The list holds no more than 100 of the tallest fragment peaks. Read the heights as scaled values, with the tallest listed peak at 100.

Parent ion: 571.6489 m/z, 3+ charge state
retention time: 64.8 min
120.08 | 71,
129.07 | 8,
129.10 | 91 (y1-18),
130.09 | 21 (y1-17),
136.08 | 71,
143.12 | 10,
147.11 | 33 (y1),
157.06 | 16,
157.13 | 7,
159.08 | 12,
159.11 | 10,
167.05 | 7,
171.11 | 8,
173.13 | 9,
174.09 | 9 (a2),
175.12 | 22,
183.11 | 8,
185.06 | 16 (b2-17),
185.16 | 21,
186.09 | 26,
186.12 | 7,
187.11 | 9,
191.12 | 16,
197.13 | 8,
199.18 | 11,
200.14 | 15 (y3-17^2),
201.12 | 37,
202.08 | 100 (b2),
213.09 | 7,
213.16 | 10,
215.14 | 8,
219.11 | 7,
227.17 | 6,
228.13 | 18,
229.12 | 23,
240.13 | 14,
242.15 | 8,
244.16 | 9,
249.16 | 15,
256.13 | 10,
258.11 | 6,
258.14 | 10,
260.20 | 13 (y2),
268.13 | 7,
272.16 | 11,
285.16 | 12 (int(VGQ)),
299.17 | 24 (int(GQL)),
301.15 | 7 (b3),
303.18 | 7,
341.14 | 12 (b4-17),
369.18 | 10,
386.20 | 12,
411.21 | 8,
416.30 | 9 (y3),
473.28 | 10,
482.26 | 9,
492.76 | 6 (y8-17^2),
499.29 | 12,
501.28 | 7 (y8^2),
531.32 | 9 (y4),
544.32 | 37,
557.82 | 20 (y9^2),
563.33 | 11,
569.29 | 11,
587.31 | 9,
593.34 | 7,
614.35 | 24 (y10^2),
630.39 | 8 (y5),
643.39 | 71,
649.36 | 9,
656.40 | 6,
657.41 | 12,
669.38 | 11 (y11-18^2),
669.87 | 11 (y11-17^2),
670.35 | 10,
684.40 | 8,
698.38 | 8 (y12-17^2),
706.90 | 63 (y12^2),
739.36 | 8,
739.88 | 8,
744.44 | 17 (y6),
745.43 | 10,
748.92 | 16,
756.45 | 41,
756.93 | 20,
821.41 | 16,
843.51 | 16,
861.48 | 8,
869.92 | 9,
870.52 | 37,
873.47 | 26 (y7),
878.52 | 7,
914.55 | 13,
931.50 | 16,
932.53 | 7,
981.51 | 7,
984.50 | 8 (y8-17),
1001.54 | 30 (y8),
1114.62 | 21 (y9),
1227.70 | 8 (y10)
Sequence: SNVGQLLQENVDRLK - 99%
Precursor error: +1.9 ppm
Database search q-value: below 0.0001
Order not shown by the fragments: S1-N2, G4-Q5
Apparently also in the isolation window: TGINIVANALR (2+), giving 159.08: b2; 175.12: y1; 272.16: b3; 386.20: b4; 473.28: y4; 499.29: b5; 544.32: y5; 643.39: y6

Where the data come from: The origin of the sample is Nasonia vitripennis. Digestion of the proteins employed trypsin. The data come from Q Exactive HF.